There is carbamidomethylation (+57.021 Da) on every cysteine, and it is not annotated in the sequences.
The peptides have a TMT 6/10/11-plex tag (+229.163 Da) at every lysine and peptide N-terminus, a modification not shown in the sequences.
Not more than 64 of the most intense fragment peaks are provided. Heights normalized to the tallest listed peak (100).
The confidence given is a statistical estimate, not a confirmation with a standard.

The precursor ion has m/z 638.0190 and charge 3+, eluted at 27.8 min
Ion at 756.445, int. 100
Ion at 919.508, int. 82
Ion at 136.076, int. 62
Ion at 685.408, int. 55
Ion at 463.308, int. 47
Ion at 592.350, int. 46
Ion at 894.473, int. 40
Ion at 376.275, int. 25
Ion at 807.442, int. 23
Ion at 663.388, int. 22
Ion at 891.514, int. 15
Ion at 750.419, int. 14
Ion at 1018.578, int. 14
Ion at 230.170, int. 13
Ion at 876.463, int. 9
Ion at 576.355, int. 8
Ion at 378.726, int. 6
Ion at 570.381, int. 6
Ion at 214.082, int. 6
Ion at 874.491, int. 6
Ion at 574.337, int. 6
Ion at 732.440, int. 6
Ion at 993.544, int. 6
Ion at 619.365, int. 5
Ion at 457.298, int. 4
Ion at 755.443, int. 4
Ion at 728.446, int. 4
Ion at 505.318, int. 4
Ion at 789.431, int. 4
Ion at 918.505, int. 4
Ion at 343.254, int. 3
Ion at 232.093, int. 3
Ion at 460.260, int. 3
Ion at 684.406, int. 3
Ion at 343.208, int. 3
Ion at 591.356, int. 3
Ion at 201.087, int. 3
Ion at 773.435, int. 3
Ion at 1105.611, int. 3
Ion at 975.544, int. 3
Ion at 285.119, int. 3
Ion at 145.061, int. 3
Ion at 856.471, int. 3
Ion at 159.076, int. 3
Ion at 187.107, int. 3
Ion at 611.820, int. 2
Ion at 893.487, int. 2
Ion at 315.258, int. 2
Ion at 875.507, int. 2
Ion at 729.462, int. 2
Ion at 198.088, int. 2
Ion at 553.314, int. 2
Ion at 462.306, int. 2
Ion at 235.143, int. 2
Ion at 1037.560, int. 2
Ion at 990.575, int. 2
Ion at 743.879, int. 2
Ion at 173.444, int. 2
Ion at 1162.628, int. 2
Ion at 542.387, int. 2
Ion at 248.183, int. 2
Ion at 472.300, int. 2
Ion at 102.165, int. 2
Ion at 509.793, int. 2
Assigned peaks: y1 = 376.275; y2 = 463.308; y3 = 592.350; y4 = 663.388; y5 = 750.419; y6 = 807.442; y7 = 894.473; y8 = 993.544; b1 = 343.254; b3 = 457.298; b4 = 570.381; b5 = 685.408; b6 = 756.445; b7 = 919.508; b8 = 1018.578; b9 = 1105.611; b10 = 1162.628; y3-H2O = 574.337; y6-H2O = 789.431; y7-H2O = 876.463; a1 = 315.258; a4 = 542.387; a6 = 728.446; a7 = 891.514; a8 = 990.575; int(SG) = 145.061; int(SA) = 159.076; int(VS) = 187.107; int(AE) = 201.087; int(SGS-H2O) = 214.082; int(SGS) = 232.093; immonium Y = 136.076; tag ion = 230.170
Candidate: LGGLDAYVSGSAESK (99%)
Formula: C78[13C]8H140N18[15N]2O28; Calculated monoisotopic mass: 1911.0355 Da; Mass error: -0.2 ppm; Intensity explained: 87%; Bonds covered: 13 of 14; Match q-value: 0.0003; Residues the ladder does not order: none

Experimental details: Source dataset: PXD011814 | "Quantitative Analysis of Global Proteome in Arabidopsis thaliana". Sample: Arabidopsis thaliana. Sample details: material: seedling. Enzyme: trypsin. Spectra were recorded on Q Exactive using HCD fragmentation.